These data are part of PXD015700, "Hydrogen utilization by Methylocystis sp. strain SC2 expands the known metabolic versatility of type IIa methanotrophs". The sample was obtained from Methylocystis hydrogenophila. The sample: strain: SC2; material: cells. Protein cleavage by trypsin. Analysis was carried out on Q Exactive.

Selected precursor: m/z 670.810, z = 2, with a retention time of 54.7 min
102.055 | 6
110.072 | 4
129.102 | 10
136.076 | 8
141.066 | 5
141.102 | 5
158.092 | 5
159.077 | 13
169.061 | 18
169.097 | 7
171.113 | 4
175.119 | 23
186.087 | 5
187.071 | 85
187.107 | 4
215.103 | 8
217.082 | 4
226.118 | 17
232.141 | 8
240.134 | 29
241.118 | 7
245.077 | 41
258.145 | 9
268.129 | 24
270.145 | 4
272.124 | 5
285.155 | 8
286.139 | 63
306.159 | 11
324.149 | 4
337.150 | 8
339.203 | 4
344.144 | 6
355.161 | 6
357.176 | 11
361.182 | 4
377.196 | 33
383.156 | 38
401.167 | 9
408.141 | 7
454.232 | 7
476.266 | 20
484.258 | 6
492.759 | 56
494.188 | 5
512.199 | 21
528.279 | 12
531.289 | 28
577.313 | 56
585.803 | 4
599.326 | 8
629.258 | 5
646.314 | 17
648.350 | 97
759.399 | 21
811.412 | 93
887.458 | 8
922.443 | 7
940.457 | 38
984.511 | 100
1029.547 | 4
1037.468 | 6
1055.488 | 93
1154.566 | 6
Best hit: EGVDEYATVAMR
Certainty: 99%
Modified residues: none | Chemical formula: C56H89N15O21S | Intensity explained: 66% | Backbone bonds with an ion: 10 of 11 | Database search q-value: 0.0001 | Residues whose order the peaks leave open: E1-G2
Explained peaks:
102.055 | 6 (a1)
110.072 | 4 (?)
129.102 | 10 (?)
136.076 | 8 (Y immonium)
141.066 | 5 (?)
141.102 | 5 (?)
158.092 | 5 (y1-NH3)
159.077 | 13 (a2)
169.061 | 18 (b2-H2O)
169.097 | 7 (?)
171.113 | 4 (int. VA)
175.119 | 23 (y1)
186.087 | 5 (?)
187.071 | 85 (b2)
187.107 | 4 (int. VD-CO)
215.103 | 8 (int. VD)
217.082 | 4 (int. DE-CO)
226.118 | 17 (?)
232.141 | 8 (?)
240.134 | 29 (?)
241.118 | 7 (?)
245.077 | 41 (int. DE)
258.145 | 9 (a3)
268.129 | 24 (b3-H2O)
270.145 | 4 (?)
272.124 | 5 (int. GVD)
285.155 | 8 (?)
286.139 | 63 (b3)
306.159 | 11 (y2)
324.149 | 4 (?)
337.150 | 8 (?)
339.203 | 4 (?)
344.144 | 6 (int. VDE)
355.161 | 6 (?)
357.176 | 11 (?)
361.182 | 4 (?)
377.196 | 33 (y3)
383.156 | 38 (b4-H2O)
401.167 | 9 (b4)
408.141 | 7 (int. DEY)
454.232 | 7 (?)
476.266 | 20 (y4)
484.258 | 6 (?)
492.759 | 56 (?)
494.188 | 5 (?)
512.199 | 21 (b5-H2O)
528.279 | 12 (?)
531.289 | 28 (?)
577.313 | 56 (y5)
585.803 | 4 (?)
599.326 | 8 (?)
629.258 | 5 (?)
646.314 | 17 (?)
648.350 | 97 (y6)
759.399 | 21 (?)
811.412 | 93 (y7)
887.458 | 8 (?)
922.443 | 7 (y8-H2O)
940.457 | 38 (y8)
984.511 | 100 (?)
1029.547 | 4 (?)
1037.468 | 6 (y9-H2O)
1055.488 | 93 (y9)
1154.566 | 6 (?)